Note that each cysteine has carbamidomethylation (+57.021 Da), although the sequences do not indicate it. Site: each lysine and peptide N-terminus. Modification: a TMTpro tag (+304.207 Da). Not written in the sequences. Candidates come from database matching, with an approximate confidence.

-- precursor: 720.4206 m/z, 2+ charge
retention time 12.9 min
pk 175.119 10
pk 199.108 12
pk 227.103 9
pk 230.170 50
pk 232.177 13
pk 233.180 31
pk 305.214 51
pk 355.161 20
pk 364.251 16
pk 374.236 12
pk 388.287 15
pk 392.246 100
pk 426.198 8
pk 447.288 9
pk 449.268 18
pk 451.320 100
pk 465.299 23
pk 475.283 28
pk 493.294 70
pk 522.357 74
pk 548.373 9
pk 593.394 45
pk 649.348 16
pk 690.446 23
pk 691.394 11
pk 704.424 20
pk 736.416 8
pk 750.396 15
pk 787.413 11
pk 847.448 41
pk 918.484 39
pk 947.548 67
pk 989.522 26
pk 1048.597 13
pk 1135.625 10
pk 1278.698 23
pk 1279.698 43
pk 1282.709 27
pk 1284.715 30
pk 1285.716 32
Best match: SQETPAAK
Posterior probability: 99%
Could also be: n/a
PTMs: only the fixed ones
Molecular formula: C50[13C]14H108N12[15N]4O20
Monoisotopic mass: 1438.8277 Da
Error: -0.7 ppm
Bonds covered: 6 of 7
Organism: Rattus norvegicus
Order not shown by the fragments: Q2-E3
Interpreted peaks: 451.320 = y_1, 392.246 = b_1, 522.357 = y_2, 305.214 = intact tag, 593.394 = y_3, 847.448 = b_5, 918.484 = b_6, 989.522 = b_7, 690.446 = y_4, 364.251 = a_1, 649.348 = b_3, 750.396 = b_4, 1048.597 = y_7, 199.108 = TP internal

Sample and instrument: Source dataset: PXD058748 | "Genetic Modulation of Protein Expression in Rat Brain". Source species: Rattus norvegicus. The sample: material: whole brain. Protease used: trypsin. The mass spectrometer used was Orbitrap Fusion, with HCD as the fragmentation method.